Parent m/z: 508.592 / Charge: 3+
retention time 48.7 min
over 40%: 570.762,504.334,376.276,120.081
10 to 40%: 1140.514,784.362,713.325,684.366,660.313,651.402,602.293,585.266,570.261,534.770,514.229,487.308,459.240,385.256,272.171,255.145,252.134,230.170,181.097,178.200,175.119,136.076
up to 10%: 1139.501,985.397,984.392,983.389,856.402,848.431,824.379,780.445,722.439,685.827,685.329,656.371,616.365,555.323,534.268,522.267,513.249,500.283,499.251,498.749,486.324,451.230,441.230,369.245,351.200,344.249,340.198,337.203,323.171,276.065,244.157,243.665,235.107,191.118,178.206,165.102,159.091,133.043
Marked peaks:
* 230.17 = whole tag
* 385.26 = y3
* 570.26 = b6++
* 684.37 = b3-NH3
* 136.08 = imm. Y
* 255.15 = y2-NH3
* 175.12 = y1
* 272.17 = y2
* 660.31 = y5
* 500.28 = y4
* 159.09 = imm. W
* 351.20 = b3++
* 555.32 = b2-NH3
* 133.04 = imm. C(cam)
Proposed peptide: (tmt)-RWEYC(cam)DIPR (0.99)
Source protein: Plasminogen (Plg, P20918); Protein's organism: Mus musculus; Measured neutral mass: 1522.754 Da; Order taken from the database: R1-E3

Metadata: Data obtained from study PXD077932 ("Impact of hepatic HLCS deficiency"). organism=Mus musculus. Recorded for this sample: run type: fraction series; material: liver; genotype: Hlcs floxed; time: 24 h fasted; tmt mix: eGFP-injected control and iCre-injected Hlcs liver knockout; fraction: 14. The digesting enzyme was trypsin. Spectra from Orbitrap Fusion Lumos, fragmentation method HCD.